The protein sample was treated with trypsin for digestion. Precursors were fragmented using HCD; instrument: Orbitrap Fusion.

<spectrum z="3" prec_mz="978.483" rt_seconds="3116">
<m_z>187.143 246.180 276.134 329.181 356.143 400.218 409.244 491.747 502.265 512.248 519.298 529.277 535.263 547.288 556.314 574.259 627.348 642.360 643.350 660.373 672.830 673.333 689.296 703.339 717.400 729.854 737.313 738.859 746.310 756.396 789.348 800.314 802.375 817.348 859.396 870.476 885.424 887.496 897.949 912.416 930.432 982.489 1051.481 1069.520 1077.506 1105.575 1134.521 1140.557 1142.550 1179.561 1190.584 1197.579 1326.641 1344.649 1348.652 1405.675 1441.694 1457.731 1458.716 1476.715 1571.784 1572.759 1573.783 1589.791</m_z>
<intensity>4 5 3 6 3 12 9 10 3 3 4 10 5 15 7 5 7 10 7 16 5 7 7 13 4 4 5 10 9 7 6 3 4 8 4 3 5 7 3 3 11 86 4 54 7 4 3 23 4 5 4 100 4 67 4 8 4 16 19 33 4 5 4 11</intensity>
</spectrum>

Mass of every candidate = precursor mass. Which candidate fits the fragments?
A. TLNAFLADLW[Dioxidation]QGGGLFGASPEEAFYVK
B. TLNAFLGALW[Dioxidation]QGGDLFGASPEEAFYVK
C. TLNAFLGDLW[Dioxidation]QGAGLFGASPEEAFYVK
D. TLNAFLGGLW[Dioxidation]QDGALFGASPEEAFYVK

Option D, TLNAFLGGLW[Dioxidation]QDGALFGASPEEAFYVK. In terms of matched b and y ions, the counts are 22 for A, 23 for B, 23 for C and 26 for D.

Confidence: high
Fragment annotation:
187.14	a2
246.18	y2
276.13	internal FGA
329.18	b3
356.14	internal PEE
400.22	b4
409.24	y3
491.75	y8(2+)
529.28	b5-H2O
535.26	y9(2+)
547.29	b5
556.31	y4
627.35	y5
642.36	b6-H2O
643.35	b6-NH3
660.37	b6
672.83	y12(2+)
673.33	y12(2+) M+1
717.40	b7
737.31	internal PEEAFY
756.40	y6
870.48	b9-NH3
885.42	y7
887.50	b9
982.49	y8
1069.52	y9
1105.58	b10
1140.56	y10
1179.56	y11-H2O
1197.58	y11
1326.64	y12-H2O
1344.65	y12
1348.65	b12
1405.68	b13
1457.73	y13
1458.72	b14-H2O
1476.72	b14
1571.78	b15-H2O
1572.76	b15-NH3
1589.79	b15